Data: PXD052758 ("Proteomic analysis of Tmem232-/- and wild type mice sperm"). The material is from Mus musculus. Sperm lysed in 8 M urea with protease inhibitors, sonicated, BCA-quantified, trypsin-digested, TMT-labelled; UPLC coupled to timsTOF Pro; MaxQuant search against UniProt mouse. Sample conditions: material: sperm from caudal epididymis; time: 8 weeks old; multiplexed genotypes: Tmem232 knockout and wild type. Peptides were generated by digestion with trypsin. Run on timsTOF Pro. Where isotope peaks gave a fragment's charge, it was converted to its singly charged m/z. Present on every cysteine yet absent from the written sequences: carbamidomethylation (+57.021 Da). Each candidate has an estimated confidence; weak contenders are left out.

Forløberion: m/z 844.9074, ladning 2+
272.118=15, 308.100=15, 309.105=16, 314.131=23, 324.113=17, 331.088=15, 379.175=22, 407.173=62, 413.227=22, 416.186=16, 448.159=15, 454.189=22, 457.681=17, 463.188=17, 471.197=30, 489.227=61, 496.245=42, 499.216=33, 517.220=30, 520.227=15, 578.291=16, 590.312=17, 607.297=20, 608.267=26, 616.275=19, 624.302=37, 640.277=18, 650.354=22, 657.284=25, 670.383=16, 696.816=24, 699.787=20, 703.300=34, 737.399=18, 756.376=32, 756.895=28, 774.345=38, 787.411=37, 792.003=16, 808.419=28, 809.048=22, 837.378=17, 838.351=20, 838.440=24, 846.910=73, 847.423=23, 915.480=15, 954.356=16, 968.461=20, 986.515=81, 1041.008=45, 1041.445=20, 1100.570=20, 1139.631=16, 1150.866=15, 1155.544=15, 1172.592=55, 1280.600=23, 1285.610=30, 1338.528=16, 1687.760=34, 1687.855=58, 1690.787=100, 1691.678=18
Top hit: DVGSSAWAAGPSVVEEK, 90%
Modifications: none
Monoisotopic mass: 1687.8053 Da
Mass error: -3.0 ppm
Cleavages seen: 4 of 16
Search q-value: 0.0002
Stretches of unproven order: D1-A6, A9-G10, P11-K17
Annotated peaks:
- y7, 787.411
- y9, 915.480
- y10, 986.515
- y11, 1172.592
- b6, 517.220
- b7, 703.300
- b8, 774.345
- y11-NH3^2, 578.291
- b6-H2O, 499.216
- a6, 489.227